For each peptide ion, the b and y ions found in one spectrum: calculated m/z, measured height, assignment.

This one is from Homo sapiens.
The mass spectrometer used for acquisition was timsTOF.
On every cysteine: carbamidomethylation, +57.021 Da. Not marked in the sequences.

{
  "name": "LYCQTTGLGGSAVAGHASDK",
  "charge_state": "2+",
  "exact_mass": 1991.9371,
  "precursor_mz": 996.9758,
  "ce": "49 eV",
  "msms": [[437.185,6191,"b3"],[557.268,6787,"y5"],[565.244,5000,"b4"],[614.289,7144,"y6"],[666.292,2739,"b5"],[685.326,4880,"y7"],[784.395,10000,"y8"],[824.361,7500,"b7"],[942.464,3572,"y10"],[999.485,4880,"y11"],[1056.507,4167,"y12"],[1169.591,5117,"y13"],[1226.612,4644,"y14"],[1308.625,2856,"b13"],[1556.766,1548,"y17"]]
}

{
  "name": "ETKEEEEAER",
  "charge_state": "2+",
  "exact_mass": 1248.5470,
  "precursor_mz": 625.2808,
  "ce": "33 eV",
  "msms": [[304.162,632,"y2"],[488.235,5117,"b4"],[504.241,3562,"y4"],[617.278,10000,"b5"],[633.284,7412,"y5"],[762.326,4368,"y6"],[891.369,6035,"y7"],[1019.464,2529,"y8"]]
}

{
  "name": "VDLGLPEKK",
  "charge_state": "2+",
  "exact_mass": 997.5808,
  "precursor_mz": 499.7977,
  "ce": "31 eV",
  "msms": [[215.103,3872,"b2"],[275.208,2957,"y2"],[328.187,4517,"b3"],[385.208,1882,"b4"],[501.303,9355,"y4"],[614.387,1451,"y5"],[671.409,10000,"y6"],[784.493,6235,"y7"],[899.520,4194,"y8"]]
}

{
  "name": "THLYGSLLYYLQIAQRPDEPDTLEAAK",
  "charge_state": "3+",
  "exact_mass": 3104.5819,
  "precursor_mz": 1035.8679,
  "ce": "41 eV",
  "msms": [[239.114,7085,"b2"],[352.198,6582,"b3"],[515.261,10000,"b4"],[632.361,7915,"y6"],[772.399,5415,"b7"],[844.441,5000,"y8"],[885.483,3501,"b8"],[973.484,2500,"y9"],[1048.546,3333,"b9"],[1111.060,5581,"y19++"],[1167.602,6084,"y20++"],[1224.145,4333,"y21++"],[1267.661,9331,"y22++"],[1296.171,3167,"y23++"],[1377.703,5083,"y24++"],[1434.245,5581,"y25++"]]
}

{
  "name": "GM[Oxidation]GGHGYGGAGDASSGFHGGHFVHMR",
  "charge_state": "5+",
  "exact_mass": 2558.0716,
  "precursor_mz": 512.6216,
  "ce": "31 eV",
  "msms": [[306.159,4583,"y2"],[319.107,2778,"b4"],[413.711,2778,"y6++"],[431.169,5000,"b10++"],[443.218,9375,"y3"],[539.262,7012,"y9++"],[542.287,3889,"y4"],[641.307,6182,"y11++"],[676.251,1666,"b7"],[684.823,4236,"y12++"],[689.355,5415,"y5"],[728.339,6875,"y13++"],[733.272,625,"b8"],[763.857,5210,"y14++"],[810.318,903,"b18++"],[826.414,4307,"y6"],[849.881,4653,"y16++"],[883.436,2778,"y7"],[918.352,9585,"b11"],[940.457,10000,"y8"],[1077.516,5000,"y9"]]
}